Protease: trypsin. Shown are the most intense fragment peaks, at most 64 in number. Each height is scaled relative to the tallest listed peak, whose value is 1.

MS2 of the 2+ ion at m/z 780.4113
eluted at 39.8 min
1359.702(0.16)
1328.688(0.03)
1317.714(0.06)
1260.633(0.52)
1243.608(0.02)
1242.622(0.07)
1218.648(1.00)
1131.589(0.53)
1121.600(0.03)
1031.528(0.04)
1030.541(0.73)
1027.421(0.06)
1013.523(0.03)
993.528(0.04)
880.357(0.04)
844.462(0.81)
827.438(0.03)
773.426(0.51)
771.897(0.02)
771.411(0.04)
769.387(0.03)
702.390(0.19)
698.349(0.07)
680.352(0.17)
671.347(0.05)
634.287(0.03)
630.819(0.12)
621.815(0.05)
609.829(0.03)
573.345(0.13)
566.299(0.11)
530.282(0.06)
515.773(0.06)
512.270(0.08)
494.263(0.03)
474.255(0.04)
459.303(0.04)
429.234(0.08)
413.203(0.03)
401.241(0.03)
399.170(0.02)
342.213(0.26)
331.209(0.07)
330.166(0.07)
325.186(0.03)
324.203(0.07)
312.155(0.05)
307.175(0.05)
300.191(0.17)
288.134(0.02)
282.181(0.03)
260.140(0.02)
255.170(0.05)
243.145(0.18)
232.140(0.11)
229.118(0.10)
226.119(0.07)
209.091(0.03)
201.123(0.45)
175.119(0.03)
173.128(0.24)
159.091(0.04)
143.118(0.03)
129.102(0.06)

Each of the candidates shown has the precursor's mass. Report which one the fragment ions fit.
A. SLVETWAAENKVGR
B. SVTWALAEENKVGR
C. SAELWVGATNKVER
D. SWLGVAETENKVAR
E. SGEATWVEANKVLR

A, which is SLVETWAAENKVGR.

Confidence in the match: firm
Assigned peaks:
159.09,imm(W)
173.13,a2
175.12,y1
201.12,b2
229.12,int(VE)
232.14,y2
260.14,int(TW-CO)
282.18,b3-H2O
288.13,int(TW)
300.19,b3
312.16,int(VET-H2O)
330.17,int(VET)
331.21,y3
401.24,a4
429.23,b4
459.30,y4
512.27,b5-H2O
515.77,y9(2+)
530.28,b5
566.30,y10(2+)
573.35,y5
621.82,y11-H2O(2+)
630.82,y11(2+)
671.35,y12-H2O(2+)
680.35,y12(2+)
698.35,b6-H2O
702.39,y6
769.39,b7-H2O
771.41,prec-H2O(2+)
771.90,prec-NH3(2+)
773.43,y7
827.44,y8-NH3
844.46,y8
1013.52,y9-NH3
1030.54,y9
1131.59,y10
1242.62,y11-H2O
1243.61,y11-NH3
1260.63,y11
1328.69,b12
1359.70,y12
Probable co-eluting peptide: NKVPGASGVLYLEGR (2+, m/z 780.43): b2 243.15, b3 342.21, y9 993.53, y11 1121.60, y12 1218.65, y13 1317.71